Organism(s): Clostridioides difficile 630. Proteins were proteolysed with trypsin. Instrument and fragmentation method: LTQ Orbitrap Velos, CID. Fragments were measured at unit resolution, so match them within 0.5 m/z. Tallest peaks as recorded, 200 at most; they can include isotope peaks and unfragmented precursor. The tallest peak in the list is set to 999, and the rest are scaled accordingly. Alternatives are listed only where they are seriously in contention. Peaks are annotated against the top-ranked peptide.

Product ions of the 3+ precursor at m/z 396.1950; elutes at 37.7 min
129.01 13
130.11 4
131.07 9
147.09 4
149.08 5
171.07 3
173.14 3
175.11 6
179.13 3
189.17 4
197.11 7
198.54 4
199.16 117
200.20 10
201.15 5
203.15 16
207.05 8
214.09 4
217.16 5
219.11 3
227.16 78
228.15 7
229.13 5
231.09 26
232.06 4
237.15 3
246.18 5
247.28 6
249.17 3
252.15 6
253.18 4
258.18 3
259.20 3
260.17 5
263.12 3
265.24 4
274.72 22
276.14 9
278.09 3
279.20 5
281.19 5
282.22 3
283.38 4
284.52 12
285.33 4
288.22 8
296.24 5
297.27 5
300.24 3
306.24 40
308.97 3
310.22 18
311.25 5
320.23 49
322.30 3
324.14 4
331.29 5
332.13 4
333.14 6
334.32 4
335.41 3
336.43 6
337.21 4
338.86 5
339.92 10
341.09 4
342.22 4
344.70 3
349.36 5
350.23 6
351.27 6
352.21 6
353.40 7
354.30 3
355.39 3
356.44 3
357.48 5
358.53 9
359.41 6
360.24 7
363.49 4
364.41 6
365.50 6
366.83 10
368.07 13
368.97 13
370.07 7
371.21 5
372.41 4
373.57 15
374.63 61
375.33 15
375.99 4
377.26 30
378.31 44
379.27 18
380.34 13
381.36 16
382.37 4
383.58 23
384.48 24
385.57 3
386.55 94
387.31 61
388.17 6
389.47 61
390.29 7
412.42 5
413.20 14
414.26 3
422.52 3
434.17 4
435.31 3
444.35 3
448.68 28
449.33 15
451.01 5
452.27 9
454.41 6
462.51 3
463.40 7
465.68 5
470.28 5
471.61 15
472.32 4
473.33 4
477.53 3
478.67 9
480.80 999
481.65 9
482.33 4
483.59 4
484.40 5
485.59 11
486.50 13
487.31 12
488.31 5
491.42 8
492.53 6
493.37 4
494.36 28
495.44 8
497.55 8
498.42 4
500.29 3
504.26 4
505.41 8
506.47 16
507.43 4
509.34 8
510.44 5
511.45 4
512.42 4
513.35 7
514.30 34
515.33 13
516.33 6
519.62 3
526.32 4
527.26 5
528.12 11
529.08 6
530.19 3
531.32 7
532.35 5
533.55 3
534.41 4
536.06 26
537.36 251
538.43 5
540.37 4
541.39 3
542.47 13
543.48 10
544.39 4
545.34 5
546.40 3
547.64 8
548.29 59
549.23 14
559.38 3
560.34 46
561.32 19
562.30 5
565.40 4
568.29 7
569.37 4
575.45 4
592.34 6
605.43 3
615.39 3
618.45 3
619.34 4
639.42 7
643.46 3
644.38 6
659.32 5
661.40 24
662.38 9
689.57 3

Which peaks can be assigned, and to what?
480.80  y8^2
537.36  y9^2
199.16  a2
227.16  b2
548.29  y4
320.23  b6^2
274.72  y4^2
549.23  y4 iso1

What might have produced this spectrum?
LLGM[+15.9949]HAPERM[+15.9949]
Assignment confidence: firm, 98%

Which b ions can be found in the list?
b2 and b6.